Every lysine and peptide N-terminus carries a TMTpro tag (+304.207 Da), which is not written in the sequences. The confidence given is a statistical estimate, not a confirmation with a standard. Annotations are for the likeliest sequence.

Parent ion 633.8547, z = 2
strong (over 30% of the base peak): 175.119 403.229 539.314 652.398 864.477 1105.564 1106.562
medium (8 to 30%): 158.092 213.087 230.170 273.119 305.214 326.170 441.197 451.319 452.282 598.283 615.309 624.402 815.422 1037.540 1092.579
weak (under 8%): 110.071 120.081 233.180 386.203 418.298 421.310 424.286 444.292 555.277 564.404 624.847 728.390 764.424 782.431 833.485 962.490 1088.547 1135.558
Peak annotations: 120.081 = immonium F; 158.092 = y1-NH3; 175.119 = y1; 213.087 = internal PD; 273.119 = y2-NH3; 305.214 = tag ion; 326.170 = internal IPD; 386.203 = y3-NH3; 403.229 = y3; 424.286 = a1; 441.197 = internal PDLD; 452.282 = b1; 539.314 = b2; 598.283 = y5-NH3; 615.309 = y5; 624.402 = a3; 624.847 = p-H2O 2+; 652.398 = b3; 728.390 = y6; 815.422 = y7; 864.477 = b5; 1092.579 = b7
Best candidate: FSIPDLDR - very high
PTMs: only the fixed ones
Matched intensity: 68%
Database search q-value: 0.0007
Protein: Protein DPCD (Dpcd, Q8BPA8)

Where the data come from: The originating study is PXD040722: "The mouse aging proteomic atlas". The sample material stems from Mus musculus. Experimental condition: strain: C57BL/6J; genotype: wild type; mixed in run: ages 6, 15, 24 and 30 months. Digestion protease: trypsin. Measured on Orbitrap Fusion Lumos.